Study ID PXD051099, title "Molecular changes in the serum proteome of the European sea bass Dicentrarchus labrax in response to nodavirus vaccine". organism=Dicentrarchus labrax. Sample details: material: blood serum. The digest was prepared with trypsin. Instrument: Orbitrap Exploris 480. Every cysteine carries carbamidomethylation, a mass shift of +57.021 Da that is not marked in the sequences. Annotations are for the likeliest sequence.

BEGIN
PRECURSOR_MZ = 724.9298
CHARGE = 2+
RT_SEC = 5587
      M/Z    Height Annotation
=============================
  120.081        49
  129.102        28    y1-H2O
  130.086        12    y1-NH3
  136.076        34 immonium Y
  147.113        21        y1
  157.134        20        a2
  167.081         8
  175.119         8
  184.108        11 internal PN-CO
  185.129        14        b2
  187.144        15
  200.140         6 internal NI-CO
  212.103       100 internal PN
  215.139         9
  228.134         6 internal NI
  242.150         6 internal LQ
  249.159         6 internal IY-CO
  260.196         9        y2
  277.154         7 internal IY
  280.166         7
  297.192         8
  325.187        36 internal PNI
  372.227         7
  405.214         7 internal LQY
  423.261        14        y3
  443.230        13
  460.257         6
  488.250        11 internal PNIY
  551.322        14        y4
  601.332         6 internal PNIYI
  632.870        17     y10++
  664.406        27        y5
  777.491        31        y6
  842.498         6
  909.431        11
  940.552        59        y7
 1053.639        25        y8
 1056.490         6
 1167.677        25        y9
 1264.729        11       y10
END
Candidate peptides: {"LAPNIYILQYLK": 0.99}
Precursor mass error: +0.8 ppm | Explained intensity: 79% | Backbone bonds with an ion: 10 of 11 | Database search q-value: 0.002 | Neutral mass: 1447.845 Da | Residues whose order the peaks leave open: L1-A2